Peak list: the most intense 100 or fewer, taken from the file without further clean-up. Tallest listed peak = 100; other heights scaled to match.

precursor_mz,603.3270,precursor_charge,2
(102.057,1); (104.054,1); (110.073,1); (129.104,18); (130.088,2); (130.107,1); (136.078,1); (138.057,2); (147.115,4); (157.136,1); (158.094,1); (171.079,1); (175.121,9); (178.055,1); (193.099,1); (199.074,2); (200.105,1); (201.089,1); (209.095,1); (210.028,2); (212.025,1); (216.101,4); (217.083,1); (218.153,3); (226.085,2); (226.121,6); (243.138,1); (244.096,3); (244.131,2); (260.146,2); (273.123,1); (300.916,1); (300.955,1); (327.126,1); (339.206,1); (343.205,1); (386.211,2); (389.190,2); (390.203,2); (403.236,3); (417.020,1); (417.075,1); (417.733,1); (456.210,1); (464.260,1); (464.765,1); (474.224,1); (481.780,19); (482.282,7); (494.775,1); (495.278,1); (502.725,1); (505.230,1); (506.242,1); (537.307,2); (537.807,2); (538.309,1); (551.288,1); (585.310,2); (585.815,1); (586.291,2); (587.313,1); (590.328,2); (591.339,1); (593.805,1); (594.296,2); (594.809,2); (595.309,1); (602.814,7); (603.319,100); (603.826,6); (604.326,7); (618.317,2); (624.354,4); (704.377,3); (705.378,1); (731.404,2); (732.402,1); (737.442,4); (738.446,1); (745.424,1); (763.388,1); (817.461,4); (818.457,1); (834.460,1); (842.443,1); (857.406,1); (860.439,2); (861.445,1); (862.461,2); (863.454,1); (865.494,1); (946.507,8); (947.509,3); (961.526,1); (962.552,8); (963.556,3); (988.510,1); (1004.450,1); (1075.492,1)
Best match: MKELNSSQIR 0.99
Modified residues: none; Chemical formula: C49H88N16O17S; Monoisotopic mass: 1204.6234 Da; Share of listed intensity explained: 13%; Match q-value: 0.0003; Precursor neutral mass: 1204.639 Da; Order not fixed by the main ion series: S6-I9
Fragment ions: 175.121 is y1, 946.507 is y8, 817.461 is y7, 704.377 is y6, 947.509 is y8 M+1, 537.807 is y9^2, 594.809 is prec-NH3^2, 389.190 is b3, 260.146 is b2, 590.328 is y5, 102.057 is immonium E, 538.309 is y9^2 M+1, 705.378 is y6 M+1, 104.054 is immonium M, 595.309 is prec-NH3^2 M+1, 158.094 is y1-NH3
Another precursor seems to contribute: TDKELIDGDAK (2+, m/z 602.81): 147.115 is y1, 217.083 is b2, 218.153 is y2, 390.203 is y4, 474.224 is b4, 505.230 is y5, 587.313 is b5, 618.317 is y6, 731.404 is y7

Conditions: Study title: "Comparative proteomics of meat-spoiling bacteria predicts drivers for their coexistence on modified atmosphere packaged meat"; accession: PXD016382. Recorded for this sample: material: bacterial cells; medium: meat simulation medium; time: exponential growth phase. Protease: trypsin. MS2 spectra: HCD, acquired on Q Exactive HF-X.